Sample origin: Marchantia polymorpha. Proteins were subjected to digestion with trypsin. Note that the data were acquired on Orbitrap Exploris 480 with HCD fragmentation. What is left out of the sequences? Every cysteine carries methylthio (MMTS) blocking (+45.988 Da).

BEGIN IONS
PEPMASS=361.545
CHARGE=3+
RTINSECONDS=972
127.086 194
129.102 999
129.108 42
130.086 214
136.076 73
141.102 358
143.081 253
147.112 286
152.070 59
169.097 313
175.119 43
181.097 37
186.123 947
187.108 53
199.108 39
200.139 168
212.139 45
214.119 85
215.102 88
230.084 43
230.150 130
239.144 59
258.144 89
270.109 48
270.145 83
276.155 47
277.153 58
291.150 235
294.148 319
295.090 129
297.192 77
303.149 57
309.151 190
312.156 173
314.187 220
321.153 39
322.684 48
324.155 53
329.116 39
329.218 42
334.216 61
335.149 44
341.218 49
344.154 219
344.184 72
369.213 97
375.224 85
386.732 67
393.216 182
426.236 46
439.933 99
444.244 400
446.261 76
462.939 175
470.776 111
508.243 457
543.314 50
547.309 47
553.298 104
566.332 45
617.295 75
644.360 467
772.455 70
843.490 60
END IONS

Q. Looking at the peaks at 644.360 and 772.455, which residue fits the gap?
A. The gap comes to 128.095. The residue that fits is lysine (K), residue mass 128.095.

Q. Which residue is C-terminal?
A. K = lysine.

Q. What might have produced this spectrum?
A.
  AAPAKPTAVEK (confidence 0.99)

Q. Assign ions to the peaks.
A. 129.102 [y1-H2O], 130.086 [y1-NH3], 143.081 [b2], 147.112 [y1], 212.139 [a3], 258.144 [y2-H2O], 270.145 [internal PTA], 276.155 [y2], 297.192 [internal PAK], 314.187 [y9+++], 322.684 [y6++], 369.213 [internal PTAV], 375.224 [y3], 386.732 [y7++], 446.261 [y4], 470.776 [y9++], 547.309 [y5], 566.332 [internal PAKPTA], 644.360 [y6], 772.455 [y7], 843.490 [y8]